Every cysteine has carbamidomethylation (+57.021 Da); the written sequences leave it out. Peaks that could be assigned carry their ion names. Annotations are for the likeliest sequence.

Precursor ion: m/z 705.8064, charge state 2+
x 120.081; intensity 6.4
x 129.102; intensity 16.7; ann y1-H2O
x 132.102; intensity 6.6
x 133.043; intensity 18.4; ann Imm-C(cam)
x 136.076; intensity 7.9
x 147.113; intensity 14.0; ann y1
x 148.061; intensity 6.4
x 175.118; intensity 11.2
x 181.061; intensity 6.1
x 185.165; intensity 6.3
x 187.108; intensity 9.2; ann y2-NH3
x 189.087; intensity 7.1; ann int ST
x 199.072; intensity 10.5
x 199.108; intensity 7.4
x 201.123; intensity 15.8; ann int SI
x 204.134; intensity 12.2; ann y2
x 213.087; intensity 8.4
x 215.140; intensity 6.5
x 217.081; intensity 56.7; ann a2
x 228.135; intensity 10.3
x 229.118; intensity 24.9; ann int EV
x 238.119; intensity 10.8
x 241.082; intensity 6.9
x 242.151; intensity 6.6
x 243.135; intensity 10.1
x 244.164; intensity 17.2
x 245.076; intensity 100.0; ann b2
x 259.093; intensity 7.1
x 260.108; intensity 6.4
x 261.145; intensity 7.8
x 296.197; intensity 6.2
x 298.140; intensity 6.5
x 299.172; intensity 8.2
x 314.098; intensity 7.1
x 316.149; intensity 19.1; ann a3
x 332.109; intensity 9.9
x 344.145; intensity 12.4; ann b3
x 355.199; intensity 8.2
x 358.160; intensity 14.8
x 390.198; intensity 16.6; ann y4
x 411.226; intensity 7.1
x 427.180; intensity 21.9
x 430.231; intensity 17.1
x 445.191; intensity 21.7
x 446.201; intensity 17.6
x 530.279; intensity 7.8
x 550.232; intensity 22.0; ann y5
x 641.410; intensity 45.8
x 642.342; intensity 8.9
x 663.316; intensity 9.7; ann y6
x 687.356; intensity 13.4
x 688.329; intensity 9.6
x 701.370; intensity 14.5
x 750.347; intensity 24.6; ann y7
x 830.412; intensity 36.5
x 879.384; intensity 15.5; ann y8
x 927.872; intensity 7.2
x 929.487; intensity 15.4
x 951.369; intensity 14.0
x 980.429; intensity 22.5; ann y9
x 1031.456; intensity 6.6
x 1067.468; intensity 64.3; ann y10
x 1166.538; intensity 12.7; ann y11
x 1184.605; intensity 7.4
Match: DEVSTESICGEGK
Reliability: high, 99%
Elemental formula: C55H91N15O26S
Theoretical neutral mass: 1409.5980 Da
Mass error: +0.1 ppm
Matched intensity: 50%
Backbone bonds with an ion: 10 of 12
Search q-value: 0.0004
Precursor neutral mass: 1409.598 Da
Specificity: one end was not made by the enzyme

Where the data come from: The protease used was trypsin. Fragmentation was carried out by HCD.